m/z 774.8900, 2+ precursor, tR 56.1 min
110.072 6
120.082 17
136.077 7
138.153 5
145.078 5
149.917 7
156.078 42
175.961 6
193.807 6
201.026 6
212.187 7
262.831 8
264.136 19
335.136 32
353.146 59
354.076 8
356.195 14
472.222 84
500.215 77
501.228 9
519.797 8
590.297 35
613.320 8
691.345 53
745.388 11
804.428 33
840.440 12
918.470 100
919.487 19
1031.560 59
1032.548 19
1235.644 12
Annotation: 110.072 -> imm H | 120.082 -> imm F | 156.078 -> y1 | 353.146 -> b4-H2O | 356.195 -> y3 | 500.215 -> b5-H2O | 590.297 -> y5 | 691.345 -> y6 | 804.428 -> y7 | 918.470 -> y8 | 1031.560 -> y9 | 1235.644 -> y11
Possible identities:
1) EPSGFINLTSFSLH (confidence 99%)
Modified residues: none
Chemical formula: C71H105N17O22
Calculated monoisotopic mass: 1547.7620 Da
Error: +2.2 ppm
Share of listed intensity explained: 64%
From protein: Transmembrane protein 62 (TMEM62, Q0P6H9)
Location: 461-474
Precursor neutral mass: 1547.765 Da
Order taken from the database: E1-S3, G4-F5, S10-F11, S12-L13

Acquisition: Taxon: Homo sapiens. Fragmentation method: HCD.